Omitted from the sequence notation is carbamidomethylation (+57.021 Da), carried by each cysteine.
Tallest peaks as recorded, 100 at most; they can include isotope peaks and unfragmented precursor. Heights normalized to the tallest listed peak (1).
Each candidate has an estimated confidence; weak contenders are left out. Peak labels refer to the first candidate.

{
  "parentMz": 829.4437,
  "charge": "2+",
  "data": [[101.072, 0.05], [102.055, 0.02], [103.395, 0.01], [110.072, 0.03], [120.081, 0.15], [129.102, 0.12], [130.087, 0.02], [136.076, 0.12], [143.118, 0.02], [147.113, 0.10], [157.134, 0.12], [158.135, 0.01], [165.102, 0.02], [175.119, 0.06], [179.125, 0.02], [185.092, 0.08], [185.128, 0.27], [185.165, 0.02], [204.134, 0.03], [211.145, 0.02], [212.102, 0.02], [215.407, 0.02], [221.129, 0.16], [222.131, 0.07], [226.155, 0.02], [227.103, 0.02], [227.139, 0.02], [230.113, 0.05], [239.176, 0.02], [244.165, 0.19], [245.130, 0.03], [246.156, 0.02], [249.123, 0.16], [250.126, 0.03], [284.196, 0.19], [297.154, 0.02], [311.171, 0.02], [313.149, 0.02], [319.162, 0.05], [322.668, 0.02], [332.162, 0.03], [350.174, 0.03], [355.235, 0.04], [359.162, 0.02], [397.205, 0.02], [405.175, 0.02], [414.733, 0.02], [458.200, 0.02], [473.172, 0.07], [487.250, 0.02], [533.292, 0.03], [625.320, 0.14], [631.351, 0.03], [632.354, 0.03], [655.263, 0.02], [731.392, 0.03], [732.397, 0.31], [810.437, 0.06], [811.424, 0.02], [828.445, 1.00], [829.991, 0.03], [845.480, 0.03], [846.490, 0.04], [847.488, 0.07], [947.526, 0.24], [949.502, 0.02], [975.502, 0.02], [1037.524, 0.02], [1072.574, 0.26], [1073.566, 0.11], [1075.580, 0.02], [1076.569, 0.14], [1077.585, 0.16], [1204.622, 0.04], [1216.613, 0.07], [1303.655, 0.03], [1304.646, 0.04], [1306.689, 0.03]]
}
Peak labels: 120.08: Imm-F; 129.10: y1-H2O; 130.09: y1-NH3; 147.11: y1; 157.13: a2; 158.14: a2 M+1; 185.13: b2; 204.13: y2; 284.20: b3; 319.16: y3; 332.16: int SPF; 355.24: b4; 397.21: int PPTT; 414.73: y8++; 533.29: y5; 625.32: int PPTTLN(+0.98); 731.39: y7; 810.44: y8-H2O; 811.42: y8-NH3; 975.50: y9; 1072.57: y10; 1216.61: y12; 1303.66: y13
Best match: AIVASGSPFPPTTLN(+0.98)GK
Reliability: confident
Mods: deamidation on N15
Matched intensity: 32%
Source protein: Malic enzyme (Tb11.02.3120, Q385M4)
Residues: 433-449
Observed mass: 1656.873 Da
Residues whose order the peaks leave open: A1-I2, G6-S7, P11-T12, T13-L14

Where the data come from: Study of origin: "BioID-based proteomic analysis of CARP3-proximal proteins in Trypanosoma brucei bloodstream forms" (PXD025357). The sample originates from Trypanosoma brucei. Recorded for this sample: material: cells; time: bloodstream form. Protease for the digest: trypsin. Mass spectrometer: Q Exactive. Charge deconvolution was applied to those fragments whose charge was readable.